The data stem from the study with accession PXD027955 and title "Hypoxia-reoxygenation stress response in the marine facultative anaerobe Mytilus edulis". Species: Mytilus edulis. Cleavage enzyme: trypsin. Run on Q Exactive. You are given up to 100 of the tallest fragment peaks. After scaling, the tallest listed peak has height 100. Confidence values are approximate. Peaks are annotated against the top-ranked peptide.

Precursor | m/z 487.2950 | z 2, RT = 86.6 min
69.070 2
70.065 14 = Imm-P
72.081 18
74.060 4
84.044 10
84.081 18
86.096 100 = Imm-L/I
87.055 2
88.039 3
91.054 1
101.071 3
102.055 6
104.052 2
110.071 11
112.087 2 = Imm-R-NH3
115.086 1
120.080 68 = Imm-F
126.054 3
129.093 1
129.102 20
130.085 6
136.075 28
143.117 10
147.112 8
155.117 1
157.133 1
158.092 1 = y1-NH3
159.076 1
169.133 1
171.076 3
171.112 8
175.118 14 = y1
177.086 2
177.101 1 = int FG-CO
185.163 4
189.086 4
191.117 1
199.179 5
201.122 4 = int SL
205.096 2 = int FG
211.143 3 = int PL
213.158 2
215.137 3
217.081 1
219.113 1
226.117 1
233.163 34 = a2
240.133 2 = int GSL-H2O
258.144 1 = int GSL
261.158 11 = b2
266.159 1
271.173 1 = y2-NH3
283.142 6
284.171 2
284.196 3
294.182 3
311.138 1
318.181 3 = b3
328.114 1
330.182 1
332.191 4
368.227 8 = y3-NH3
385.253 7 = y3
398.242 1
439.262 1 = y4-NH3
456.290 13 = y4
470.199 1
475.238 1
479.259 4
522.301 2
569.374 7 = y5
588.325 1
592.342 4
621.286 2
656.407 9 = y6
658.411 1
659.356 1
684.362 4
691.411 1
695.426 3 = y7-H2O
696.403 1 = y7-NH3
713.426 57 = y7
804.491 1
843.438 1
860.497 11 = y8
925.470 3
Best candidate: LFGSLAPLR, 99%
Molecular formula: C46H76N12O11; Monoisotopic mass: 972.5757 Da; Share of listed intensity explained: 60%; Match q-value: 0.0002; Protein match: PDP (MEDL_41820, A0A8S3TDB7); Measured neutral mass: 972.575 Da; Order taken from the database: P7-L8